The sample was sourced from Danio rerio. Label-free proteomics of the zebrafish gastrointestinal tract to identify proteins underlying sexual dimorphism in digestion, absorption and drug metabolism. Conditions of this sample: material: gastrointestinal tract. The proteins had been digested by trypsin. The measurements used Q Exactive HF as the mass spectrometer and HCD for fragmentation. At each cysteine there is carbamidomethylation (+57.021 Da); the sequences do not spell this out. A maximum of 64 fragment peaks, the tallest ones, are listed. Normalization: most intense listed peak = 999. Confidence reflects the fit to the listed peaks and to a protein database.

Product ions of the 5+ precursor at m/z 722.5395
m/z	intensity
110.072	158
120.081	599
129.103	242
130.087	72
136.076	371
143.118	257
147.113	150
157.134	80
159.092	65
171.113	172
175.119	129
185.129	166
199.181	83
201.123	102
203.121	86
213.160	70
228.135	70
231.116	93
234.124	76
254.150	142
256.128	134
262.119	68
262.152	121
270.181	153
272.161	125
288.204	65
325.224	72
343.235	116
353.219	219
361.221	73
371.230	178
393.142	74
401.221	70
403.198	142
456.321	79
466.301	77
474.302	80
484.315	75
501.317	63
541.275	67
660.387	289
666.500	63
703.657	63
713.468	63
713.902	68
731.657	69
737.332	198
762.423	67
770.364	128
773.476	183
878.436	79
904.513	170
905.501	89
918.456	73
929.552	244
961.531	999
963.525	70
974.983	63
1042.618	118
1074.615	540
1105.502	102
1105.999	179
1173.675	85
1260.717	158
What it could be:
- GIVMVNFFNDYVTCNEHATLSDVADHFDHIK (fairly confident)
Mods: only the fixed ones | Calculated mass: 3607.6500 Da | Mass error: +3.1 ppm | Intensity explained: 33% | Backbone bonds with an ion: 8 of 30 | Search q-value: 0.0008 | From protein: Dipeptidase (dpep1, F1QFU9) | Species: Danio rerio
Annotated peaks:
ion	m/z
Imm-F	120.081
Imm-Y	136.076
a2	143.118
y1-18	129.103
y19^3+	737.332
y19^2+ 13C	1105.999
b2	171.113
Imm-H	110.072
b3	270.181
y1	147.113
y20^3+	770.364
y19^2+	1105.502
internal NDY	393.142
y1-17	130.087
b4	401.221
y9^2+	541.275
y18^3+	703.657